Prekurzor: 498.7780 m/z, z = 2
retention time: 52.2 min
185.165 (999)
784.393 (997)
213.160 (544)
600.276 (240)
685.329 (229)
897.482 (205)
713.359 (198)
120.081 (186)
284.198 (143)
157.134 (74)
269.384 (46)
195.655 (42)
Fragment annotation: 713.359 [y5+], 784.393 [y6+], 897.482 [y7+], 213.160 [b2+], 284.198 [b3+], 185.165 [a2+]
Putative IDs:
  VLAEWKTK and a sodium ion in place of a proton (+21.982 Da), position not fixed by the fragments | low

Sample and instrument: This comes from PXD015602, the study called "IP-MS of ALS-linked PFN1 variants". The material is from Homo sapiens. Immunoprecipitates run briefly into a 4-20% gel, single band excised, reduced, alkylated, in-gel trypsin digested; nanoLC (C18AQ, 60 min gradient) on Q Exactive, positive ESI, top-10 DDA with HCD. The sample: extract: immunoprecipitation of PFN1. The proteins had been digested by trypsin. Peptides were fragmented with HCD and the spectra were recorded on Q Exactive.